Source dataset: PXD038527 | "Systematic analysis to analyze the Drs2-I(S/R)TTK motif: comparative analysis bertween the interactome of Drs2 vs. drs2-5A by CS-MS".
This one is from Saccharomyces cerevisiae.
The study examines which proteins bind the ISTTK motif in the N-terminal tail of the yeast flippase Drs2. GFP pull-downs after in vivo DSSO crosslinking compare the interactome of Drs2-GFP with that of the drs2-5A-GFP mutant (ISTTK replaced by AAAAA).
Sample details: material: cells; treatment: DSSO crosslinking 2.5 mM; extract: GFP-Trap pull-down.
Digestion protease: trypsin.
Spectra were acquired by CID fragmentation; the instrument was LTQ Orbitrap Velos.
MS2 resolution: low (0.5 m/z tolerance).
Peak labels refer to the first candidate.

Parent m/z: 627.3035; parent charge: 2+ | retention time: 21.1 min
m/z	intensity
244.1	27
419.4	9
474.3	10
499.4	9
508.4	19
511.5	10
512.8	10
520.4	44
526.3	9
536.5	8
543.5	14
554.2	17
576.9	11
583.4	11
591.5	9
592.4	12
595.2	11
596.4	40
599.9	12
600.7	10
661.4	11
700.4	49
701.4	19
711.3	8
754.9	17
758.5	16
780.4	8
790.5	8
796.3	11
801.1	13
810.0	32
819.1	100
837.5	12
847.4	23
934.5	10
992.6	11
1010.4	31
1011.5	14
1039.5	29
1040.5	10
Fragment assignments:
mz,ion
244.1,y2 +PK
474.3,y4 +TE
700.4,y6 +PE
837.5,y7 +H
419.4,y7^2
1039.5,y9 +SD
520.4,y9^2
576.9,y10^2 +I
554.2,b5
780.4,b7 +PE
1010.4,b9 +TE
526.3,a5
701.4,y6 iso1
1011.5,b9 iso1
1040.5,y9 iso1
ID: TISDHPETEPK, probability 99%
Mods: none; Formula: C53H84N14O21; Mass error: -0.9 ppm; Matched intensity: 41%; Neutral mass: 1252.592 Da; Stretches of unproven order: S3-D4, P6-E7, T8-E9, P10-K11